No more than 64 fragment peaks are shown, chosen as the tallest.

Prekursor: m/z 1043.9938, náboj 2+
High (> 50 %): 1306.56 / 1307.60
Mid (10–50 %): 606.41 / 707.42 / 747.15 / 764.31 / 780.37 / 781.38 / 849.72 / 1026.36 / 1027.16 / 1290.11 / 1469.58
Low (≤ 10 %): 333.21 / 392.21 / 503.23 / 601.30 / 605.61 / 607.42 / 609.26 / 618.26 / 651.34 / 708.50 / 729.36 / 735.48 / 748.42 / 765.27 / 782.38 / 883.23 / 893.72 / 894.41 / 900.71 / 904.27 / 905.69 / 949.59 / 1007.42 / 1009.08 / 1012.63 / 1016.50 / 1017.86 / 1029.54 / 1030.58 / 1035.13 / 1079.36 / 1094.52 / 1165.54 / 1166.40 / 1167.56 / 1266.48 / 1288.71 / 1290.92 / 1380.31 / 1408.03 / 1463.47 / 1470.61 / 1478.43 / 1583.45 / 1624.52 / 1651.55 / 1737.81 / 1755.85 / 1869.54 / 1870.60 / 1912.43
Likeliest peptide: FLENNYPDSNIGNYLDAK
Confidence in the match: 0.99
Modified residues: none | Calculated monoisotopic mass: 2085.9643 Da | Explained intensity: 44% | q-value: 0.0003 | Observed mass: 2085.973 Da | Order not shown by the fragments: F1-E3, P7-D8, N10-I11, G12-N13, Y14-L15, D16-K18
Peaks accounted for: 333.21 is y3+ | 601.30 is b5-NH3+ | 609.26 is y5+ | 618.26 is b5+ | 735.48 is y13++ | 764.31 is b6-NH3+ | 765.27 is b6-NH3+ iso1 | 780.37 is y7+ | 781.38 is b6+ | 782.38 is b6+ iso1 | 849.72 is y15++ | 1007.42 is y9+ | 1035.13 is precursor-H2O++ | 1094.52 is y10+ | 1166.40 is a10+ | 1288.71 is y12-H2O+ | 1306.56 is y12+ | 1469.58 is y13+ | 1470.61 is y13+ iso1 | 1737.81 is b15-NH3+

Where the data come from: The study's record names Bathymodiolus thermophilus and Bathymodiolus azoricus. Sample conditions: material: gill tissue. Digestion: trypsin. The fragment scans are low resolution (about ±0.5 m/z).